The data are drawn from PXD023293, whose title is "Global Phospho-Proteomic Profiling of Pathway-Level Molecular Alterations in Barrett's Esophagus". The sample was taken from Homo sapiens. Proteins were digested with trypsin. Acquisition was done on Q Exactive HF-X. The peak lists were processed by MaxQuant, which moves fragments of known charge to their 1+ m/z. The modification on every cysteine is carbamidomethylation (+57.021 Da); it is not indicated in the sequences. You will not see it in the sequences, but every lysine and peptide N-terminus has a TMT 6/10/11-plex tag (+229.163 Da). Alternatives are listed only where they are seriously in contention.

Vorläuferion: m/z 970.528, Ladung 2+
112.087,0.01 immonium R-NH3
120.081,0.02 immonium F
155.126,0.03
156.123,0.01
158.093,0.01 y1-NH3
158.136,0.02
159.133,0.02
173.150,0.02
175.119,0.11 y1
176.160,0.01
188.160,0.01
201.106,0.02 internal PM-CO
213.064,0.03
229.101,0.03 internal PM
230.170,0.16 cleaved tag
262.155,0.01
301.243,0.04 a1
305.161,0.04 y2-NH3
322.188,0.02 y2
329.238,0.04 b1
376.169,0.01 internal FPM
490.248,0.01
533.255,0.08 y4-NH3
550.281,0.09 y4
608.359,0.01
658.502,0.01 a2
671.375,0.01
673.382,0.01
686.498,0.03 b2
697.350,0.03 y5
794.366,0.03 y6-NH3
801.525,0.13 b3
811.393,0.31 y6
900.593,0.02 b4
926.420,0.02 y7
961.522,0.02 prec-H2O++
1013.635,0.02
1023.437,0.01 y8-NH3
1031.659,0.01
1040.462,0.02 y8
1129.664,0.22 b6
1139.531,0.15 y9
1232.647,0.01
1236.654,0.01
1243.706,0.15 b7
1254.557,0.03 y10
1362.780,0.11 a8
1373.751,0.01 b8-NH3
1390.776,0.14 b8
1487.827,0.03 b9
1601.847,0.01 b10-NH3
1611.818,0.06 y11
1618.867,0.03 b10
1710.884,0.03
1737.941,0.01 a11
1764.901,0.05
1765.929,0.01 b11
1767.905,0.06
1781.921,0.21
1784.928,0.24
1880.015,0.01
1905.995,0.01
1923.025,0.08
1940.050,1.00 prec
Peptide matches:
1. VKDVNDNFPMFR (very high)
Modified residues: only the fixed ones; Chemical formula: C82[13C]8H140N20[15N]2O23S; Calculated monoisotopic mass: 1939.0391 Da; Backbone bonds with an ion: 11 of 11; Protein match: Desmoglein-3 (DSG3, P32926); Position in protein: 257-268; Taxon: Homo sapiens; Order not fixed by the main ion series: none